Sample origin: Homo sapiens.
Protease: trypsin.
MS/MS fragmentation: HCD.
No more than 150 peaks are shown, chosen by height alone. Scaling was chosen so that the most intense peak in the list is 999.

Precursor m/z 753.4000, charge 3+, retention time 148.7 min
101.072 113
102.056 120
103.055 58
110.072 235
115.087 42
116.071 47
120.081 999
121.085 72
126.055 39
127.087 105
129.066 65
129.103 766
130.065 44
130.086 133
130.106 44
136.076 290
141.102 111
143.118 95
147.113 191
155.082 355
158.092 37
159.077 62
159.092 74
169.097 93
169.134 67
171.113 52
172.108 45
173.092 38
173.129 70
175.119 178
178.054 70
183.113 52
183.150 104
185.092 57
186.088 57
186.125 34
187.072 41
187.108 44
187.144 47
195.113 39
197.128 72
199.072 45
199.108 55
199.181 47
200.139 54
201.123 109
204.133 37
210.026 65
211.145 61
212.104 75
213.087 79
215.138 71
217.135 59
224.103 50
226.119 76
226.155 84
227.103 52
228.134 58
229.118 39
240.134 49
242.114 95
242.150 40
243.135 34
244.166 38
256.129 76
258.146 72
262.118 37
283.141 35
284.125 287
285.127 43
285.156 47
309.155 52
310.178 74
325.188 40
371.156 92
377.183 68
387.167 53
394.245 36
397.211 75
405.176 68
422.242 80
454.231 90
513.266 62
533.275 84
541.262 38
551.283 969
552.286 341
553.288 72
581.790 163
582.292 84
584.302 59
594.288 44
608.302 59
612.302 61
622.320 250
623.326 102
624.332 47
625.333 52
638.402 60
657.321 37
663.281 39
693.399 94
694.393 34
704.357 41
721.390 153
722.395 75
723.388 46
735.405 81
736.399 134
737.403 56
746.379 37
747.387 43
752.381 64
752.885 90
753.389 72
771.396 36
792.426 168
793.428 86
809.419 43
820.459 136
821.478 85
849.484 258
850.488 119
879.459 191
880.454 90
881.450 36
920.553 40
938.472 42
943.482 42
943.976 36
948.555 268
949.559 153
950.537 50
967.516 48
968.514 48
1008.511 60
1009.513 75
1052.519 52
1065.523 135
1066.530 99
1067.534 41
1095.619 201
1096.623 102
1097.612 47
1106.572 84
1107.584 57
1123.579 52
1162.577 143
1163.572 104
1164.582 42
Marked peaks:
y(1)	147.11
y(2)	310.18
y(3)	397.21
y(3)^2	199.11
y(4)	454.23
y(5)	551.28
y(6)	622.32
y(7)	735.41
y(8)	792.43
y(9)	879.46
y(10)	1008.51
y(11)	1065.52
y(12)	1162.58
y(12)^2	581.79
b(2)	226.16
b(7)	736.40
b(8)	849.48
b(9)	948.56
b(10)	1095.62
y(1)-H2O	129.10
y(1)-NH3	130.09
a(9)	920.55
prec-NH3^3	747.39
int(PG-CO)	127.09
int(AP-CO)	141.10
int(GI-CO)	143.12
int(PG)	155.08
int(EG-CO)	159.08
int(AP)	169.10
int(GI)	171.11
int(EG)	187.07
int(PP)	195.11
int(NL-CO)	200.14
int(PN)	212.10
int(LE-CO)	215.14
int(PGS-H2O)	224.10
int(APG)	226.12
int(NL)	228.13
int(SGL-H2O)	240.13
int(PGS)	242.11
int(GLA)	242.15
int(LE)	243.14
int(SGL)	258.15
int(PGE)	284.13
int(PPN)	309.16
int(PNL)	325.19
int(PGES)	371.16
int(PGSY)	405.18
int(PPNL)	422.24
int(PGESGL)	541.26
int(PPNLEG)	608.30
Imm-E	102.06
Imm-F	120.08
Imm-Y	136.08
Imm-F isotope	121.09
y(1)-H2O isotope	130.11
int(PGE) isotope	285.13
y(5) isotope	552.29
y(5) 2nd isotope	553.29
y(12)^2 isotope	582.29
y(6) isotope	623.33
y(6) 2nd isotope	624.33
b(7) isotope	737.40
y(8) isotope	793.43
b(8) isotope	850.49
b(9) isotope	949.56
y(10) isotope	1009.51
y(11) isotope	1066.53
y(11) 2nd isotope	1067.53
b(10) isotope	1096.62
y(12) isotope	1163.57
y(12) 2nd isotope	1164.58
Peptide: KPPNLEGIVFPGESGLAPGSYK isolated at M+1 (strong, 90%)
Molecular formula: C104H161N25O31
Theoretical neutral mass: 2256.1790 Da
Explained intensity: 67%
Precursor neutral mass: 2257.178 Da (M+1 peak)
Order not shown by the fragments: K1-P2, P3-G7